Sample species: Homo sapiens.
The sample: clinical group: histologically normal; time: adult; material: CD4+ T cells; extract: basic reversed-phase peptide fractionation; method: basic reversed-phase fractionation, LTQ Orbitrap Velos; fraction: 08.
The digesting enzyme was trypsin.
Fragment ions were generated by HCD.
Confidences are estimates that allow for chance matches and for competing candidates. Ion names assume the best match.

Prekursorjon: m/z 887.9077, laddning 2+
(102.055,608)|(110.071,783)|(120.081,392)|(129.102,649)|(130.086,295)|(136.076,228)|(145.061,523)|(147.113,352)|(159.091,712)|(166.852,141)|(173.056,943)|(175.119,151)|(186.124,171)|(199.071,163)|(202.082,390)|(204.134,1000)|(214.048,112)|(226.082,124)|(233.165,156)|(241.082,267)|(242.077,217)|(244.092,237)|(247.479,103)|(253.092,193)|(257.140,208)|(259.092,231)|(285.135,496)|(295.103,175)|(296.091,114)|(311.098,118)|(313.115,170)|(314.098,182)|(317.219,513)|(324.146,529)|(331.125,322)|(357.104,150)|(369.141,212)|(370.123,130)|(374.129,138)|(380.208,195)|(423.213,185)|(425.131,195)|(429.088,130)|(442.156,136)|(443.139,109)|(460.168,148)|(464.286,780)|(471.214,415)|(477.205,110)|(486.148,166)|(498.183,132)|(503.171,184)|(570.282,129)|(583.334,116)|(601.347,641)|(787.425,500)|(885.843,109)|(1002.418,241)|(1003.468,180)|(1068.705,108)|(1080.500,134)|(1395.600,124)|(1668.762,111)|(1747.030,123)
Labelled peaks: 102.055 [imm. E], 110.071 [imm. H], 120.081 [imm. F], 129.102 [y(1)-H2O], 130.086 [y(1)-NH3], 145.061 [a(1)], 147.113 [y(1)], 159.091 [imm. W], 173.056 [b(1)], 186.124 [y(2)-H2O], 202.082 [SN internal], 204.134 [y(2)], 226.082 [NE-H2O internal], 241.082 [EE-H2O internal], 242.077 [b(2)-H2O], 244.092 [NE internal], 257.140 [HF-CO internal], 259.092 [EE internal], 285.135 [HF internal], 313.115 [SNE-H2O internal], 317.219 [y(3)], 324.146 [WH internal], 331.125 [SNE internal], 357.104 [b(3)-NH3], 374.129 [b(3)], 423.213 [VWH internal], 460.168 [SNEE internal], 464.286 [y(4)], 471.214 [WHF internal], 486.148 [b(4)-NH3], 503.171 [b(4)], 570.282 [VWHF internal], 601.347 [y(5)], 787.425 [y(6)]
Proposed peptide: [Carbamyl]-ESNEEEQVWHFLGK
Certainty: 99%
Monoisotopic mass: 1773.7958 Da; Precursor mass error: +2.8 ppm; Bond coverage: 9 of 13; Taxon: Homo sapiens; Neutral mass: 1773.801 Da; Order taken from the database: S2-N3, E5-V8